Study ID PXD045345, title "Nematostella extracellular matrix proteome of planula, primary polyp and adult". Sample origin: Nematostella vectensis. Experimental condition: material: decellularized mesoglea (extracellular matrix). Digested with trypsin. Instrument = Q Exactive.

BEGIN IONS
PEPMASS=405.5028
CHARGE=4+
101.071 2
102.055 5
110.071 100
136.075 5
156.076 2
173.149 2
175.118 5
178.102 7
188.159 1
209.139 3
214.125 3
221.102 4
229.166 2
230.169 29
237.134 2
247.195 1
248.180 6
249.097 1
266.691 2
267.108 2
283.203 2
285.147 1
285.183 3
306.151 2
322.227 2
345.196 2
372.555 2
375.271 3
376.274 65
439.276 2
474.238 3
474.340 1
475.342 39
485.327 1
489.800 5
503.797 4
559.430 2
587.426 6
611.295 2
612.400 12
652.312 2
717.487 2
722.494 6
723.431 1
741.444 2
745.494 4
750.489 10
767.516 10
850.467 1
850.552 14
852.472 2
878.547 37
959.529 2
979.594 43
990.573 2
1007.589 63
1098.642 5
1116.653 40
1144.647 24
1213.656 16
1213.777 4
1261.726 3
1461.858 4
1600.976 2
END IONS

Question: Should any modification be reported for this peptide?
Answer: Yes, specifically a TMT 6/10/11-plex tag on the N-terminus, a TMT 6/10/11-plex tag on K1 and a TMT 6/10/11-plex tag on K7.

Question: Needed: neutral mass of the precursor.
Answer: 1617.982 Da, from (m/z − 1.00728) × 4.

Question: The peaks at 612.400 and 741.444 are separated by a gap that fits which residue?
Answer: Between the peaks lies a gap of 129.044, matching glutamate (E), for which the residue mass is 129.043.

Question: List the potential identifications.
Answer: (+229.16)-K(+229.16)YQEHVK(+229.16) [high, 99%]

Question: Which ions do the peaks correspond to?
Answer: 101.071 -> imm(Q), 102.055 -> imm(E), 110.071 -> imm(H), 136.075 -> imm(Y), 209.139 -> int(HV-CO), 230.169 -> tag ion, 237.134 -> int(HV), 249.097 -> int(EH-H2O), 267.108 -> int(EH), 376.274 -> y1, 475.342 -> y2, 559.430 -> a1, 587.426 -> b1, 612.400 -> y3, 722.494 -> a2, 723.431 -> y4-H2O, 741.444 -> y4, 750.489 -> b2, 850.552 -> a3, 852.472 -> y5-NH3, 878.547 -> b3, 979.594 -> a4, 1007.589 -> b4, 1116.653 -> a5, 1144.647 -> b5

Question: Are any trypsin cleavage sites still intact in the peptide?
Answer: The count is 1, after K1.

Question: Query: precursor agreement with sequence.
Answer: m/z (calc) = 405.5026; error = +0.6 ppm.

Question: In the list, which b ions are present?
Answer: b1, b2, b3, b4 and b5.

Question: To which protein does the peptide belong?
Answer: Cytochrome P450 (NEMVEDRAFT_v1g238893, A7RK94), residues 245 to 251.